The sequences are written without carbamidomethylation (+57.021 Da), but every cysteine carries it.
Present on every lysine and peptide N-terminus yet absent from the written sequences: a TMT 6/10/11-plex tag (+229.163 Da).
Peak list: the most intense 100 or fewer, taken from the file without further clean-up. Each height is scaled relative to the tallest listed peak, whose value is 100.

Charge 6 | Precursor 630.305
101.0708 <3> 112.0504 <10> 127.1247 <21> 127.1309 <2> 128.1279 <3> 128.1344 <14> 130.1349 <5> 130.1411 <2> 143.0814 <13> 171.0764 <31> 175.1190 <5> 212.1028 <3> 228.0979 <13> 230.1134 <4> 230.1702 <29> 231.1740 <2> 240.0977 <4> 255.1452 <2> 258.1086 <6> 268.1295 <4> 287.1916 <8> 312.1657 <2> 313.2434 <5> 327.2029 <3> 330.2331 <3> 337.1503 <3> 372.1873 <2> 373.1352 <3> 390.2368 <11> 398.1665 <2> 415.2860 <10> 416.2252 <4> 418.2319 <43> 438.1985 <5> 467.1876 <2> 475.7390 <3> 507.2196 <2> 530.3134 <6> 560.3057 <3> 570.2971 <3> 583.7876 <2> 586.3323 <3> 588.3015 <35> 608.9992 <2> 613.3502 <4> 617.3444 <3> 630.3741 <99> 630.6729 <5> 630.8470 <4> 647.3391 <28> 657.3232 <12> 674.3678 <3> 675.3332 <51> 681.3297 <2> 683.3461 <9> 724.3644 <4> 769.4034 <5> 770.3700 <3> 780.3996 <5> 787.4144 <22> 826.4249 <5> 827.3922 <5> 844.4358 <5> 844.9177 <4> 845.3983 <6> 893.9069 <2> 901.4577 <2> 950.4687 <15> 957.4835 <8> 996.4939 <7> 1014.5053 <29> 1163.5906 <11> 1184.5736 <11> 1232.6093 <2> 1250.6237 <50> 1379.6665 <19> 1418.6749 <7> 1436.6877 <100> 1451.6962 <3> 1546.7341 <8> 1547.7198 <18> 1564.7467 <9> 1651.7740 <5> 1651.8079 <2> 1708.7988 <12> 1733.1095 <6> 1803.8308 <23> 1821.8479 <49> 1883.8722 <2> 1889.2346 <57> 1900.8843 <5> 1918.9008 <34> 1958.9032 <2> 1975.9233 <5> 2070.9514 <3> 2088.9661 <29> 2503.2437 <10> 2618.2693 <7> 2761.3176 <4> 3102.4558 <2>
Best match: GMP[Oxidation]GSP[Oxidation]GGP[Oxidation]GSDGKP[Oxidation]GPP[Oxidation]GSQGESGRP[Oxidation]GPP[Oxidation]GPSGPR (more likely than not, 75%); or anything else (less likely, 25%)
Peak labels:
| m/z | ion |
|---|---|
| 1436.6877 | y(15) |
| 675.3332 | b(5) |
| 1250.6237 | y(13) |
| 1821.8479 | y(19) |
| 418.2319 | b(2) |
| 588.3015 | b(4) |
| 1918.9008 | y(20) |
| 171.0764 | internal P[Oxidation]G |
| 230.1702 | intact tag |
| 2088.9661 | y(22) |
| 647.3391 | a(5) |
| 1803.8308 | y(19)-H2O |
| 787.4144 | internal P[Oxidation]GSDGK |
| 127.1247 | tag reporter |
| 1379.6665 | y(14) |
| 1547.7198 | b(29)(2+) |
| 950.4687 | y(10) |
| 128.1344 | tag reporter |
| 228.0979 | internal P[Oxidation]GG |
| 143.0814 | internal P[Oxidation]G-CO |
| 1708.7988 | y(18) |
| 657.3232 | b(5)-H2O |
| 390.2368 | a(2) |
| 1163.5906 | y(12) |
| 415.2860 | internal GK |
| 2503.2437 | y(24) |
| 1564.7467 | y(16) |
| 683.3461 | y(7) |
| 287.1916 | b(1) |
| 1546.7341 | y(16)-H2O |
| 1418.6749 | y(15)-H2O |
| 2618.2693 | y(25) |
| 258.1086 | internal P[Oxidation]GS |
| 530.3134 | internal DGK |
| 845.3983 | b(7) |
| 175.1190 | y(1) |
| 780.3996 | y(8) |
| 1975.9233 | y(21) |
| 438.1985 | internal P[Oxidation]GPP[Oxidation]G |
| 1900.8843 | y(20)-H2O |
| 1651.7740 | y(17) |
| 827.3922 | b(7)-H2O |
| 130.1349 | tag reporter |
| 268.1295 | internal P[Oxidation]GP |
| 844.9177 | b(14)(2+) |
| 416.2252 | y(4) |
| 240.0977 | internal P[Oxidation]GS-H2O |
| 2070.9514 | y(22)-H2O |
| 560.3057 | a(4) |
| 617.3444 | internal SDGK |
| 128.1279 | tag reporter |
| 570.2971 | y(6) |
| 373.1352 | internal P[Oxidation]GSD |
| 770.3700 | b(6)-H2O |
| 101.0708 | imm Q |
| 475.7390 | y(10)(2+) |
| 1958.9032 | y(21)-NH3 |
| 231.1740 | intact tag iso1 |
| 1232.6093 | y(13)-H2O |
| 681.3297 | y(14)-H2O(2+) |
| 255.1452 | y(2)-NH3 |
| 398.1665 | internal P[Oxidation]GGP[Oxidation]G |
| 127.1309 | tag reporter |
| 130.1411 | tag reporter |
| 312.1657 | y(3)-NH3 |
| 3102.4558 | y(31) |

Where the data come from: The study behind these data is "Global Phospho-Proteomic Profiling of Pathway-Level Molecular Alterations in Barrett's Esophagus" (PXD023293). This one is from Homo sapiens. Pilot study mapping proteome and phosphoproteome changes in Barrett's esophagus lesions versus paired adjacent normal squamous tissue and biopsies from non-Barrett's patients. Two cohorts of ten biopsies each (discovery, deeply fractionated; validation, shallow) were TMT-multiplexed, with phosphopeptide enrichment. Sample details: material: esophageal biopsy; multiplexed: Barrett's esophagus, paired adjacent normal and non-Barrett's control biopsies. The protein sample was treated with trypsin for digestion. The instrument used was Q Exactive HF-X. Multiply charged fragments may be listed at their singly charged m/z, since the data were charge-deconvoluted.